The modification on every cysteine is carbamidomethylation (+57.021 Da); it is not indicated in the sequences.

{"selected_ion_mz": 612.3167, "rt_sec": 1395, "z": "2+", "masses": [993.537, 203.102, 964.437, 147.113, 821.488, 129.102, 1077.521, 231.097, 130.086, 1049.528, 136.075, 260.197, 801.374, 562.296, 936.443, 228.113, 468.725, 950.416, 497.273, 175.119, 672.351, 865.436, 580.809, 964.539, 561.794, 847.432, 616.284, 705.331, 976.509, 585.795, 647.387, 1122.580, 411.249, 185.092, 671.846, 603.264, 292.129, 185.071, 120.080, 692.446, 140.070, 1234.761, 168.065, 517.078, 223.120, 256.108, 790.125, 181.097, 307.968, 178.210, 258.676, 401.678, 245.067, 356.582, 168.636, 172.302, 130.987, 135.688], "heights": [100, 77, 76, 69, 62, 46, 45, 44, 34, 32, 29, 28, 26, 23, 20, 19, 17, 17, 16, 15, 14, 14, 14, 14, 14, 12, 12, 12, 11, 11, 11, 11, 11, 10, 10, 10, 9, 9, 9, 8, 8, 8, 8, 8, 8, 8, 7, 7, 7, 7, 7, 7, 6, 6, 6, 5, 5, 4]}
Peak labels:
* 993.537 = y8
* 203.102 = a2
* 964.437 = b8
* 147.113 = y1
* 821.488 = y6
* 129.102 = y1-H2O
* 1077.521 = b9
* 231.097 = b2
* 130.086 = y1-NH3
* 1049.528 = a9
* 136.075 = imm(Y)
* 260.197 = y2
* 801.374 = b7
* 562.296 = internal-ERLY
* 936.443 = a8
* 497.273 = y8²⁺
* 561.794 = y9²⁺
* 976.509 = y8-NH3
* 1122.580 = y9
* 411.249 = y6²⁺
* 692.446 = y5
First choice: TEGDERLYIK
Conf.: 99%
Theoretical neutral mass: 1222.6194 Da
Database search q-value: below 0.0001
Protein: Hypothetical lipoprotein (Fjoh_0823, A5FLQ8)
Precursor neutral mass: 1222.619 Da
Order not fixed by the main ion series: G3-D4, R6-L7

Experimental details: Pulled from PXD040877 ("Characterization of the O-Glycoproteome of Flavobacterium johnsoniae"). The sample material stems from Flavobacterium johnsoniae UW101. The sample: strain: UW101; extract: SDS-PAGE gel bands, trypsin digest. Enzyme: trypsin. Spectra were acquired on Orbitrap Fusion Lumos.